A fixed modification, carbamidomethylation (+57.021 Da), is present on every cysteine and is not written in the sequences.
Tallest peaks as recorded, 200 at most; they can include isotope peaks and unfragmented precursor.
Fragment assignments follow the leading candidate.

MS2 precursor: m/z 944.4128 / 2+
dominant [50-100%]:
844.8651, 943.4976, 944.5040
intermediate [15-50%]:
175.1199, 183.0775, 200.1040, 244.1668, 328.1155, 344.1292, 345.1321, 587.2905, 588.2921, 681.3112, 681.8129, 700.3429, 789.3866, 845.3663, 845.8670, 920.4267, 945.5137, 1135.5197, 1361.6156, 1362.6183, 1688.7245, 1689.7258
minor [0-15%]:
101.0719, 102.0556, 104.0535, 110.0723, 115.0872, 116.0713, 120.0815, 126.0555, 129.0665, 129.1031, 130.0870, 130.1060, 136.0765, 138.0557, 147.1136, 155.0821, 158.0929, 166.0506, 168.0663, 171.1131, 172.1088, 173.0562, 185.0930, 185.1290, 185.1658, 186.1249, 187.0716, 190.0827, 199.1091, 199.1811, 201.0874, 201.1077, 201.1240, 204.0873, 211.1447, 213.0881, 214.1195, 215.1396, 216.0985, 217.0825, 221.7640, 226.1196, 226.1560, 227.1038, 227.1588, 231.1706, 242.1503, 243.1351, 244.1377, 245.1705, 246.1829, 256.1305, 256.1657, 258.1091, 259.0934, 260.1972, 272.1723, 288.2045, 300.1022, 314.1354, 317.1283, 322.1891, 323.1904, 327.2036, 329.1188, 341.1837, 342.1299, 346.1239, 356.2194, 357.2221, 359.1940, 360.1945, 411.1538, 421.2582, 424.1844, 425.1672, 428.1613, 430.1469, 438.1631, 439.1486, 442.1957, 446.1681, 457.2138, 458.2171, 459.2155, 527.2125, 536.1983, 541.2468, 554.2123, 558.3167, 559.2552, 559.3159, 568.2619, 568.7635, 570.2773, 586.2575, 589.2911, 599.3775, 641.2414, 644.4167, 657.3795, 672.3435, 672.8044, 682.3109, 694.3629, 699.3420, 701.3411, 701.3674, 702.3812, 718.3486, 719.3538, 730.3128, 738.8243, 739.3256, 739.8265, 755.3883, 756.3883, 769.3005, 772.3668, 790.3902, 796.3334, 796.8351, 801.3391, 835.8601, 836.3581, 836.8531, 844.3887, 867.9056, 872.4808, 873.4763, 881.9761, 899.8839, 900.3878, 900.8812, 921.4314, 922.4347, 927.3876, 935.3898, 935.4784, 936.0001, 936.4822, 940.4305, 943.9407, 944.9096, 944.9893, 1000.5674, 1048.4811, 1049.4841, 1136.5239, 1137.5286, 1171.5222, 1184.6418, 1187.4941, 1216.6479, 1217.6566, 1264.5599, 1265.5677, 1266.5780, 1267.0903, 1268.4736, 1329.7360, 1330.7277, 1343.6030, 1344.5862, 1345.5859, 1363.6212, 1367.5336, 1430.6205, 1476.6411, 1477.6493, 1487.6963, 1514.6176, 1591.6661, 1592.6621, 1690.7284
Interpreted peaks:
mz,ion
101.07,imm. Q
102.06,imm. E
104.05,imm. M
110.07,imm. H
120.08,imm. F
158.09,y1-NH3
172.11,a2
175.12,y1
183.08,b2-NH3
185.09,PD-CO internal
199.11,PE-CO internal
200.10,b2
201.11,b2 isotope
213.09,PD internal
216.10,SQ internal
217.08,ES internal
226.12,QP internal
227.10,PE internal
314.14,PES internal
322.19,y2
323.19,y2 isotope
328.12,PDD internal
329.12,PDD internal isotope
342.13,DPE internal
421.26,y3
425.17,PDDP internal
442.20,PESQ internal
527.21,b5
554.21,PDDPE internal
558.32,y4
559.26,y9-H2O++
559.32,y4 isotope
568.26,y9++
568.76,y9++ isotope
641.24,PDDPES internal
672.80,y11-NH3++
681.31,y11++
681.81,y11++ isotope
682.31,y11++ 2nd isotope
718.35,y5
719.35,y5 isotope
730.31,y12-NH3++
738.82,y12++
739.33,y12++ isotope
739.83,y12++ 2nd isotope
772.37,y6-NH3
789.39,y6
790.39,y6 isotope
796.33,y13++
796.84,y13++ isotope
835.86,y14-H2O++
836.36,y14-NH3++
836.85,y14-NH3++ isotope
844.87,y14++
845.37,y14++ isotope
845.87,y14++ 2nd isotope
899.88,y15-H2O++
900.39,y15-NH3++
920.43,y7
921.43,y7 isotope
922.43,y7 2nd isotope
1048.48,y8
1049.48,y8 isotope
1135.52,y9
1136.52,y9 isotope
1137.53,y9 2nd isotope
1264.56,y10
1265.57,y10 isotope
1266.58,y10 2nd isotope
1343.60,y11-H2O
1344.59,y11-NH3
1345.59,y11-NH3 isotope
1361.62,y11
1362.62,y11 isotope
1363.62,y11 2nd isotope
1476.64,y12
1477.65,y12 isotope
1591.67,y13
1592.66,y13 isotope
1688.72,y14
1689.73,y14 isotope
1690.73,y14 2nd isotope
Peptide: AQPDDPESQMACHVFR
Assignment confidence: 0.99
Calculated monoisotopic mass: 1886.8040 Da; Mass error: +3.7 ppm; Cleavages seen: 14 of 15; From protein: TBC1 domain family member 4 (TBC1D4, O60343); Residues: 145-160; Species: Homo sapiens; Neutral mass: 1886.811 Da; Residues whose order the peaks leave open: A1-Q2

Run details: Sampled organism(s): Homo sapiens. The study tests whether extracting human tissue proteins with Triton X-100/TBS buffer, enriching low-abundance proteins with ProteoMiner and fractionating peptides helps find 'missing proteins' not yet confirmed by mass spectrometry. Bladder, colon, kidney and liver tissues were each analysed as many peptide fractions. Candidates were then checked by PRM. Conditions of this sample: material: kidney tissue; method: LC-MS/MS, Q Exactive HF. The protein sample was treated with trypsin for digestion. Fragmentation = HCD.